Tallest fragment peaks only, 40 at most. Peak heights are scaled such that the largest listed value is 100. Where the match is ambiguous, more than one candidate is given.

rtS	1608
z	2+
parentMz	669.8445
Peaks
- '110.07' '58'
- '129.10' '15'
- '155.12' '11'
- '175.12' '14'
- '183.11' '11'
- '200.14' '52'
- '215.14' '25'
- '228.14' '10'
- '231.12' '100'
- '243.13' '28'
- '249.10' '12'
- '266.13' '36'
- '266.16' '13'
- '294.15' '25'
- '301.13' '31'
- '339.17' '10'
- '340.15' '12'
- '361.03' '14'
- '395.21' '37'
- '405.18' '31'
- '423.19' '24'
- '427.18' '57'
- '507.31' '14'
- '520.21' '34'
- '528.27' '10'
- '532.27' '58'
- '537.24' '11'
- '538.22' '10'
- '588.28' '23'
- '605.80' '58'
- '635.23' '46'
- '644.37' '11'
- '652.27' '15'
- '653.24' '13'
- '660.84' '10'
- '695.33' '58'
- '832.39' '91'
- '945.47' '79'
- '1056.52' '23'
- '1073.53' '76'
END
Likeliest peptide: KHQIHYHYGR (confidence 0.99)
Calculated mass: 1337.6741 Da; Precursor mass error: +0.2 ppm; Intensity explained: 51%; Source protein: Interferon-induced protein with tetratricopeptide repeats 5 (IFIT5, Q13325); Location: 375-384; Taxon: Homo sapiens; Neutral mass: 1337.674 Da
Fragment ions:
* 175.12 = y1
* 395.21 = y3
* 532.27 = y4
* 695.33 = y5
* 832.39 = y6
* 945.47 = y7
* 1073.53 = y8
* 605.80 = y9^2
* 266.16 = b2
* 507.31 = b4
* 644.37 = b5
* 660.84 = precursor-H2O^2
* 266.13 = int(HQ)
* 301.13 = int(HY)
* 110.07 = immonium H

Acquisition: Derived from Homo sapiens. Fragment ions were generated by HCD.